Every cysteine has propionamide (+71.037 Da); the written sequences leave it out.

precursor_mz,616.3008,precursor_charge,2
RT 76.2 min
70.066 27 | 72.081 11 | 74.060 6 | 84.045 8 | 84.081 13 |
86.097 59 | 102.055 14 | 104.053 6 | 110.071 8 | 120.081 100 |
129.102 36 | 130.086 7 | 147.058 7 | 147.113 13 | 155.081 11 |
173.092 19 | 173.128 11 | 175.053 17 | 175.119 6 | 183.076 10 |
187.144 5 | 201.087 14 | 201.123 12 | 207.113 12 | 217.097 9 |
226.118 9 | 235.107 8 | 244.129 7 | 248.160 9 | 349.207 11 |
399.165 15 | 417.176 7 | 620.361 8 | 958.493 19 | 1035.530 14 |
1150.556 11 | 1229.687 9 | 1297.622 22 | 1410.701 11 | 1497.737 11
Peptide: (carb)-MVPAGMGAGLER 30%
Annotation: 70.07 = immonium P, 72.08 = immonium V, 84.05 = immonium E-H2O, 86.10 = immonium L/I, 102.06 = immonium E, 104.05 = immonium M, 147.06 = a1, 175.05 = b1, 175.12 = y1, 226.12 = PAG internal, 958.49 = y10

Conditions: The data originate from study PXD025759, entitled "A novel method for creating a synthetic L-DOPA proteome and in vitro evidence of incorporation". The analysed material came from Homo sapiens. The sample: strain: SH-SY5Y; material: cell lysate tryptic digest (pooled, untreated cells); treatment: none (unconverted control digest); dose: none. The protease used was trypsin. Mass spectrometer: Q Exactive.